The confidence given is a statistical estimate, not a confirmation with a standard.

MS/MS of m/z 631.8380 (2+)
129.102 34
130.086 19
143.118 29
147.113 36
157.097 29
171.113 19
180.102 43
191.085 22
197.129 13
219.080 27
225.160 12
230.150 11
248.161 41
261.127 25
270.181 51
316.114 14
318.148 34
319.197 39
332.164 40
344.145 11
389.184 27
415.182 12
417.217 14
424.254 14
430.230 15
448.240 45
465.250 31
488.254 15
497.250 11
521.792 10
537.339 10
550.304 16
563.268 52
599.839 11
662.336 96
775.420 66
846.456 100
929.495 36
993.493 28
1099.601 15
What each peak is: 129.102 (a2), 130.086 (y1-NH3), 143.118 (internal GL-CO), 147.113 (y1), 157.097 (b2), 171.113 (internal GL), 191.085 (internal M(ox)A-CO), 219.080 (internal M(ox)A), 230.150 (y2-H2O), 248.161 (y2), 261.127 (internal LM(ox)), 270.181 (b3), 316.114 (internal DEA), 318.148 (internal GLM(ox)), 319.197 (y3), 332.164 (internal LM(ox)A), 344.145 (internal VDE), 389.184 (internal GLM(ox)A), 415.182 (internal VDEA), 417.217 (b4), 424.254 (b5-CH4SO), 430.230 (y4-H2O), 448.240 (y4), 465.250 (y9-CH4SO 2+), 488.254 (b5), 497.250 (y9 2+), 537.339 (b6-CH4SO), 563.268 (y5), 599.839 (precursor-CH4SO 2+), 662.336 (y6), 775.420 (y7), 846.456 (y8), 929.495 (y9-CH4SO), 993.493 (y9), 1099.601 (y11-CH4SO)
Suggested sequence: VGLM(ox)AIVDEATK
Certainty: very high, 99%
Chemical formula: C54H95N13O19S
Error: +2.1 ppm
Matched intensity: 92%
Cleavages seen: 10 of 11
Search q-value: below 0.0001
Observed mass: 1261.661 Da

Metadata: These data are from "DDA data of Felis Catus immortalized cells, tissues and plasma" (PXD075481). Taxon: Felis catus. Sample conditions: material: brain tissue; health: healthy. Digest: trypsin. Instrument: Q Exactive HF (fragmentation by HCD).